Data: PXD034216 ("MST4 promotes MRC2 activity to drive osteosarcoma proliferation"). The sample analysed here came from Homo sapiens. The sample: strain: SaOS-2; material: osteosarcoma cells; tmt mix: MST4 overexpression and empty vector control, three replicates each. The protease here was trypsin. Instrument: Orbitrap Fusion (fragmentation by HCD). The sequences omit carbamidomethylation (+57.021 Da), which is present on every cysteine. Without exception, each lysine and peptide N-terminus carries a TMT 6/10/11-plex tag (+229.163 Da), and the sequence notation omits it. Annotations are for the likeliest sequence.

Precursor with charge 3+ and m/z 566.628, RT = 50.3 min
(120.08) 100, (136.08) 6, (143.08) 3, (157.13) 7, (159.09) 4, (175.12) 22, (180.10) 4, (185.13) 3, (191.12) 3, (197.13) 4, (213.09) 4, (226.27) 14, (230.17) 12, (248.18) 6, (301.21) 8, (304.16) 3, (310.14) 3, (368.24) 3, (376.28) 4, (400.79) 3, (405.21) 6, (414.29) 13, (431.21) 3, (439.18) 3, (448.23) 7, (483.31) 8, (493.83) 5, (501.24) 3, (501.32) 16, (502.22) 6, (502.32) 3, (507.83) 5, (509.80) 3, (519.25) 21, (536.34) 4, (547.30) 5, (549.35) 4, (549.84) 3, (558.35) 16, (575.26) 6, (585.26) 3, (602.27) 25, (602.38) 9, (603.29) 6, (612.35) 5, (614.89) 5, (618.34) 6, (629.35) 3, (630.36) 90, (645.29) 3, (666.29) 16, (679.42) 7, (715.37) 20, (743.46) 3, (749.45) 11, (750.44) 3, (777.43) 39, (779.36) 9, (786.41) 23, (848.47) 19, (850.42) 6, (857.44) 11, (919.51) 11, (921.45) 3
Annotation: {"175.12": "y_1 +R", "304.16": "y_2 +E", "405.21": "y_3 +T", "519.25": "y_4 +N", "666.29": "y_5 +M(ox)", "779.36": "y_6 +L", "850.42": "y_7 +A", "921.45": "y_8 +A", "301.21": "b_1 +A", "414.29": "b_2 +L", "501.32": "b_3 +S", "630.36": "b_4 +E", "777.43": "b_5 +F", "848.47": "b_6 +A", "919.51": "b_7 +A", "501.24": "y_4-H2O", "502.22": "y_4-NH3", "715.37": "y_6-CH4SO", "786.41": "y_7-CH4SO", "857.44": "y_8-CH4SO", "483.31": "b_3-H2O", "612.35": "b_4-H2O", "143.08": "int. AA", "157.13": "int. AL-CO", "185.13": "int. AL", "120.08": "F immonium", "230.17": "cleaved tag"}
Ranked matches: {"ALSEFAALM(ox)NTER": "99%"}
Cleavages seen: 12 of 12
Source protein: CD109 antigen (CD109, Q6YHK3)
Location: 1190-1202
Protein's organism: Homo sapiens